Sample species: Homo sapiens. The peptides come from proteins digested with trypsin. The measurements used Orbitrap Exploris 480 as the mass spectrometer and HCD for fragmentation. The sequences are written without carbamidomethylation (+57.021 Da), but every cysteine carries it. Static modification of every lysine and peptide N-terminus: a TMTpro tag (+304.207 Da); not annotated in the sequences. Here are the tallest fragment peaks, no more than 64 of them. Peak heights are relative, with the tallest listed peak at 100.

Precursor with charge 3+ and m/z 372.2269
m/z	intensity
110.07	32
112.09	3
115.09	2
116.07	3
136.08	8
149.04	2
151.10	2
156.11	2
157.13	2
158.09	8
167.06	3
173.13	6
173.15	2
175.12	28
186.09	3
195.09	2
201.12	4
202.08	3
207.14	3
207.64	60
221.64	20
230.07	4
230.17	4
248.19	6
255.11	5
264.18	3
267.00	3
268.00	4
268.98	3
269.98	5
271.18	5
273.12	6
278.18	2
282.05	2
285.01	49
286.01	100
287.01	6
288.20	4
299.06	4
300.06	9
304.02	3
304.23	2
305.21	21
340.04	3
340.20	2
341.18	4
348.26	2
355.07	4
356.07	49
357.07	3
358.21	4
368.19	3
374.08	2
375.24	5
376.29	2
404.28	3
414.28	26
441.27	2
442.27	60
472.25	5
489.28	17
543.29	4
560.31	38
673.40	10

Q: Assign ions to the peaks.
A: y1 +R 175.12, y2 +I 288.20, y3 +S 375.24, y4 +N 489.28, y5 +A 560.31, y6 +I 673.40, b1 +H 442.27, b1^2+ 221.64, b2^2+ +I 278.18, y1-NH3 158.09, y2-NH3 271.18, y3-NH3 358.21, y4-NH3 472.25, y5-NH3 543.29, a1 414.28, internal ANS-H2O 255.11, internal ANS 273.12, imm H 110.07, imm R-NH3 112.09, tag ion 305.21

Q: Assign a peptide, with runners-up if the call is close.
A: HIANSIR
Chance of being right: 0.99

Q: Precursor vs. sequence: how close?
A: Error in ppm: +0.8 (calculated m/z 372.2266).

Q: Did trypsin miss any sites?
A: Zero.

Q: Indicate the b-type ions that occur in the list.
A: b1 and b2.

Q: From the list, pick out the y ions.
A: y1, y2, y3, y4, y5 and y6.